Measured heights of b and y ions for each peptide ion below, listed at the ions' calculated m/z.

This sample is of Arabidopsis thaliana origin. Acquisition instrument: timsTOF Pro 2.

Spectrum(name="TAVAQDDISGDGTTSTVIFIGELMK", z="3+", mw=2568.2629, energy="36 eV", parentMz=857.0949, peak_list=[(272.160, 82, "b3"), (520.280, 100, "y4"), (577.301, 90, "y5"), (690.385, 67, "y6"), (701.310, 59, "b7"), (814.394, 17, "b8"), (837.454, 89, "y7"), (950.538, 73, "y8"), (1049.606, 50, "y9"), (1073.475, 41, "b11"), (1130.496, 14, "b12"), (1149.562, 64, "y22²⁺"), (1150.654, 61, "y10"), (1237.686, 37, "y11")])

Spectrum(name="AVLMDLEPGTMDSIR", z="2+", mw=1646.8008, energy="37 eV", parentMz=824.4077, peak_list=[(284.197, 100, "b3"), (415.237, 6, "b4"), (490.262, 68, "y4"), (643.348, 53, "b6"), (772.391, 44, "b7"), (779.372, 32, "y7"), (869.444, 57, "b8"), (876.424, 97, "y8"), (1005.467, 27, "y9"), (1027.513, 55, "b10"), (1118.551, 32, "y10"), (1233.578, 68, "y11"), (1364.618, 45, "y12"), (1477.703, 42, "y13")])

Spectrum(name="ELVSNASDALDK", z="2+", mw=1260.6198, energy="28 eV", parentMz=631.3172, peak_list=[(243.134, 100, "b2"), (561.288, 36, "y5"), (614.314, 90, "b6"), (648.320, 88, "y6"), (719.357, 48, "y7"), (833.400, 67, "y8"), (920.432, 52, "y9"), (1019.500, 27, "y10")])

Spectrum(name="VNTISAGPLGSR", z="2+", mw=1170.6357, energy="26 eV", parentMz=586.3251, peak_list=[(319.172, 56, "y3"), (428.250, 39, "b4"), (515.282, 79, "b5"), (529.309, 44, "y5"), (586.320, 83, "b6"), (586.331, 51, "y6"), (657.368, 100, "y7"), (744.400, 93, "y8"), (857.484, 26, "y9"), (958.532, 85, "y10"), (1072.575, 50, "y11")])

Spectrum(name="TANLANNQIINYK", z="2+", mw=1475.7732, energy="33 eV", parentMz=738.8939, peak_list=[(287.135, 88, "b3"), (310.176, 67, "y2"), (400.219, 100, "b4"), (424.219, 69, "y3"), (537.303, 84, "y4"), (650.387, 54, "y5"), (827.401, 43, "b8"), (1006.532, 47, "y8"), (1077.569, 37, "y9"), (1190.653, 45, "y10")])

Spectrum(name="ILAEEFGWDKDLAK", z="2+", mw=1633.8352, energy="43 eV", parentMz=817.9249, peak_list=[(298.213, 100, "b3"), (427.255, 91, "b4"), (556.298, 86, "b5"), (574.356, 100, "y5"), (689.383, 78, "y6"), (875.462, 25, "y7"), (932.484, 53, "y8"), (1079.552, 10, "y9"), (1208.595, 56, "y10"), (1337.637, 66, "y11"), (1408.674, 23, "y12")])

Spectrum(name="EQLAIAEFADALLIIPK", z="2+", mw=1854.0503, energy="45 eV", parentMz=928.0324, peak_list=[(244.166, 81, "y2"), (371.193, 100, "b3"), (442.230, 73, "b4"), (470.334, 51, "y4"), (555.314, 77, "b5"), (626.351, 49, "b6"), (755.393, 73, "b7"), (902.462, 38, "b8"), (953.603, 63, "y9"), (973.499, 65, "b9"), (1100.671, 18, "y10"), (1229.714, 44, "y11"), (1272.647, 77, "b12"), (1300.751, 38, "y12"), (1413.835, 81, "y13")])

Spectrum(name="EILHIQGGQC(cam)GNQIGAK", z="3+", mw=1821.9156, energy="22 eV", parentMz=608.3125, peak_list=[(275.171, 49, "y3"), (388.255, 45, "y4"), (424.208, 92, "y8²⁺"), (488.237, 36, "y9²⁺"), (488.764, 47, "b9²⁺"), (516.314, 34, "y5"), (568.779, 48, "b10²⁺"), (606.361, 26, "b5"), (630.357, 50, "y6"), (665.830, 50, "y13²⁺"), (687.378, 90, "y7"), (734.420, 54, "b6"), (847.409, 100, "y8"), (848.462, 54, "b8"), (1089.511, 44, "y11")])

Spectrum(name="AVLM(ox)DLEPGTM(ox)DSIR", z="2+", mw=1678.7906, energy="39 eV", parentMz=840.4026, peak_list=[(284.197, 45, "b3"), (375.235, 41, "y3"), (431.232, 49, "b4"), (546.259, 49, "b5"), (659.343, 42, "b6"), (738.345, 44, "y6"), (788.386, 31, "b7"), (892.419, 100, "y8"), (1021.462, 28, "y9"), (1134.546, 24, "y10"), (1249.573, 51, "y11")])

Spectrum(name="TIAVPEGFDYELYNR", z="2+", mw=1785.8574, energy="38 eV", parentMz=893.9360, peak_list=[(286.176, 100, "b3"), (385.245, 69, "b4"), (452.225, 87, "y3"), (668.361, 81, "b7"), (694.352, 83, "y5"), (857.415, 62, "y6"), (1176.532, 45, "y9"), (1305.575, 41, "y10"), (1402.627, 7, "y11")])

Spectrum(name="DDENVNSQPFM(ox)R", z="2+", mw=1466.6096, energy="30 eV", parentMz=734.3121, peak_list=[(360.104, 99, "b3"), (474.147, 84, "b4"), (566.276, 100, "y4"), (573.215, 90, "b5"), (687.258, 59, "b6"), (694.334, 63, "y5"), (774.290, 36, "b7"), (781.366, 64, "y6"), (895.409, 66, "y7"), (902.349, 52, "b8"), (994.477, 67, "y8"), (1108.520, 64, "y9")])

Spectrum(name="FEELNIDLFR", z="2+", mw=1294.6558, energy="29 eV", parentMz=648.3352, peak_list=[(277.118, 78, "b2"), (406.161, 17, "b3"), (550.298, 34, "y4"), (633.288, 100, "b5"), (663.382, 70, "y5"), (777.425, 48, "y6"), (890.509, 39, "y7"), (1019.552, 68, "y8"), (1148.595, 72, "y9")])